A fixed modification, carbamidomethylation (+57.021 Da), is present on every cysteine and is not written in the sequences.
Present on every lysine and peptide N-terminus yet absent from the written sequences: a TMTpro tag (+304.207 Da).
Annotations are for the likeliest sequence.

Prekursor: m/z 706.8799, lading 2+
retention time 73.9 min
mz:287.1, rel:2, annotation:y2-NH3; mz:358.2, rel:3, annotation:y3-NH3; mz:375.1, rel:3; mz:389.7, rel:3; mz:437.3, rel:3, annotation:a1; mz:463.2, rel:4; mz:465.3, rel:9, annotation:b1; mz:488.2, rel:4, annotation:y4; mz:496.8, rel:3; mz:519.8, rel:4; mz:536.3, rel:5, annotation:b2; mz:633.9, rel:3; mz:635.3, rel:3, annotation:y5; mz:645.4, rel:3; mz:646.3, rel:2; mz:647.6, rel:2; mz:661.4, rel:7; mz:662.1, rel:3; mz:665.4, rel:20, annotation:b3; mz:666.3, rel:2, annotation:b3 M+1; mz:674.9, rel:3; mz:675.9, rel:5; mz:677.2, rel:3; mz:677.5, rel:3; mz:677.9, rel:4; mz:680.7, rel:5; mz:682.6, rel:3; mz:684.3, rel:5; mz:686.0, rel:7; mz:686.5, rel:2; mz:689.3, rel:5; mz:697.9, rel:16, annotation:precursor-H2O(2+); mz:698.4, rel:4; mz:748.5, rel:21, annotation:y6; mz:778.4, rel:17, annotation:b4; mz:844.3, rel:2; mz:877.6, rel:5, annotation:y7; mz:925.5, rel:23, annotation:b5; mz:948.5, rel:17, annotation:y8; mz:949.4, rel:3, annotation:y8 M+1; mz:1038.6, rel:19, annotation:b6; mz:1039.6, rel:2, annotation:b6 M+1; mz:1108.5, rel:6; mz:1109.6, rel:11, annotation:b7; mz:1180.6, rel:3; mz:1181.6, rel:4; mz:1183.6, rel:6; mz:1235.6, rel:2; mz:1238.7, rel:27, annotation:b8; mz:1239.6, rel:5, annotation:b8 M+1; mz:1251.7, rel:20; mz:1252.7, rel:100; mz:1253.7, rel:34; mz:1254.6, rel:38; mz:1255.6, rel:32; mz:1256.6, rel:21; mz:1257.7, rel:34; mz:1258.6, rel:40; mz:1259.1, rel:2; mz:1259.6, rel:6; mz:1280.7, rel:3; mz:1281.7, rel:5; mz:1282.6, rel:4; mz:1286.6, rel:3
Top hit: CAELFLAER, probability 99%
PTMs: only the fixed ones; Monoisotopic mass: 1411.7454 Da; Precursor error: -0.1 ppm; Share of listed intensity explained: 32%; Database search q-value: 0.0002; Species: Streptomyces formicae; Order not fixed by the main ion series: none

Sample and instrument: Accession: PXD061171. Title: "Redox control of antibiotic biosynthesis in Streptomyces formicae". Species: Streptomyces formicae. Conditions of this sample: material: whole-cell biomass; medium: SFM agar; time: 5 days growth. Enzyme used for proteolysis: trypsin. Mass spectrometer: Orbitrap Eclipse. Fragmentation method: CID. Fragments were measured at unit resolution, so match them within 0.5 m/z.